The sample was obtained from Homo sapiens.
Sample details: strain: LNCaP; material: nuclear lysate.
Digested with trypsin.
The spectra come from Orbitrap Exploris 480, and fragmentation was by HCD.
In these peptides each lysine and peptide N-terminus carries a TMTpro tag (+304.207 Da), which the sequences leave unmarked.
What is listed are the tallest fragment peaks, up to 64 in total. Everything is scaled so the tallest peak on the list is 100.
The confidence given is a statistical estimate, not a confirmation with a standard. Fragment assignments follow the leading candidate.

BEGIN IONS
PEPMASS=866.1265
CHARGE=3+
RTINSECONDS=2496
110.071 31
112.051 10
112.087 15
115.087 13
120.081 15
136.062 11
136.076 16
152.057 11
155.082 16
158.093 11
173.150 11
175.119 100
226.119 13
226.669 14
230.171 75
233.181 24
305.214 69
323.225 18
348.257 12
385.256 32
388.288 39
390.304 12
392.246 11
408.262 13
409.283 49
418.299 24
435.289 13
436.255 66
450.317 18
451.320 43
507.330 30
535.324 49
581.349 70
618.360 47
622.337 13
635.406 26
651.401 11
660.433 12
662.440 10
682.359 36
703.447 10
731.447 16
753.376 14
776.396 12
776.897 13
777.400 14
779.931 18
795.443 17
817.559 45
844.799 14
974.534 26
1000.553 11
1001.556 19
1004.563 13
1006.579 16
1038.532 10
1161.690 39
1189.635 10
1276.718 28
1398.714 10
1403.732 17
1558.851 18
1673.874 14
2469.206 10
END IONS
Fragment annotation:
- 175.12: y1 +R
- 385.26: y3 +PL
- 817.56: y4 +K
- 409.28: y4^2
- 1161.69: y8
- 581.35: y8^2
- 1276.72: y9 +N(+0.98)
- 1558.85: y12 +GPQ
- 779.93: y12^2
- 1673.87: y13 +D
- 436.26: b1 +M
- 535.32: b2 +V
- 682.36: b3 +M(+15.99)
- 795.44: b4 +I
- 1038.53: b6 +QD
- 158.09: y1-17
- 618.36: b3-64
- 731.45: b4-64
- 974.53: b6-64
- 408.26: a1
- 507.33: a2
- 844.80: precursor-64^3
- 155.08: GP internal
- 226.12: PQ internal
- 112.09: imm(R-17)
- 305.21: tag ion
Candidates:
* MVM(+15.99)IQDGPQN(+0.98)TGADKPLR [0.99]
PTMs: oxidation on M3 and deamidation on N10
Theoretical neutral mass: 2595.3646 Da
Cleavages seen: 11 of 17
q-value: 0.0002
Protein match: Far upstream element-binding protein 1 (FUBP1, Q96AE4)
Position in protein: 219-236
Neutral mass: 2595.358 Da